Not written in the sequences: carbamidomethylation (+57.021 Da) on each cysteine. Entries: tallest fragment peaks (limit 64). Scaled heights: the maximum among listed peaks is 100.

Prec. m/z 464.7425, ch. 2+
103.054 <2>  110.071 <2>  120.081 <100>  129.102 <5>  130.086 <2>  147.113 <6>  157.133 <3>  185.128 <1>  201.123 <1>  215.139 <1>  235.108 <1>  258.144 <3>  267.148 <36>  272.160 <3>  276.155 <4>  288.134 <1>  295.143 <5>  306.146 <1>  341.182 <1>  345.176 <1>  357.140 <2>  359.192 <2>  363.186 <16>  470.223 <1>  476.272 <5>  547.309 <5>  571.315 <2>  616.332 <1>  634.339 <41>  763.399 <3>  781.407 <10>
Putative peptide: FFSAISEK, 99%
Precursor mass error: +0.3 ppm | Matched intensity: 96% | Bonds covered: 7 of 7 | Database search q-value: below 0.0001 | Order taken from the database: none
Ions assigned: 120.081 [immonium F], 129.102 [y1-H2O], 130.086 [y1-NH3], 147.113 [y1], 157.133 [internal-AI-CO], 185.128 [internal-AI], 201.123 [internal-IS], 235.108 [internal-FS], 258.144 [y2-H2O], 267.148 [a2], 272.160 [internal-SAI], 276.155 [y2], 288.134 [internal-FSA-H2O], 295.143 [b2], 306.146 [internal-FSA], 345.176 [y3-H2O], 359.192 [internal-SAIS], 363.186 [y3], 476.272 [y4], 547.309 [y5], 616.332 [y6-H2O], 634.339 [y6], 763.399 [y7-H2O], 781.407 [y7]

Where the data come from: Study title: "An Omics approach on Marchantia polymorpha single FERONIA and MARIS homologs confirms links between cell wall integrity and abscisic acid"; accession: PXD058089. Organism(s): Marchantia polymorpha. Recorded for this sample: run type: fraction series; material: thallus with rhizoids; pooled conditions: Tak-1, Tak-2, Mpfer-1, Mpmri-1; extract: strong cation exchange fractionation; fraction: SCX fraction 8. The digest was prepared with trypsin. Acquisition: HCD on Q Exactive Plus.